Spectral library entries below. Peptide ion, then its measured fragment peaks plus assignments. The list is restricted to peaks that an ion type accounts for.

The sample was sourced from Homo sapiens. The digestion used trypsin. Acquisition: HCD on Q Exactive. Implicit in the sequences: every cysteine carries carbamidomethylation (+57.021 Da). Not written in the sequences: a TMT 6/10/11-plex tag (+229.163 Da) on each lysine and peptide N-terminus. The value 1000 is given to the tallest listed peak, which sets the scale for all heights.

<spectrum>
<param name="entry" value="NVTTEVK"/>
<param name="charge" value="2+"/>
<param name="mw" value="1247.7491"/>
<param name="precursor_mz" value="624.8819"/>
<mz_values>201.123 230.170 316.218 344.213 376.275 415.286 443.281 475.343 516.335 526.319 544.329 604.387 616.369 617.379 627.364 645.377 705.434 746.422 756.408 757.398 774.419 806.480 845.493 873.489 905.549</mz_values>
<intensity_values>22 1000 189 637 494 288 369 371 28 24 304 184 230 32 65 149 181 103 68 25 448 403 34 252 173</intensity_values>
<annotation>"internal VT" "whole tag" "a1" "b1" "y1" "a2" "b2" "y2" "a3" "b3-H2O" "b3" "y3" "prec-NH3 2+" "a4" "b4-H2O" "b4" "y4" "a5" "b5-H2O" "b5-NH3" "b5" "y5" "a6" "b6" "y6"</annotation>
</spectrum>
Posterior probability: 99%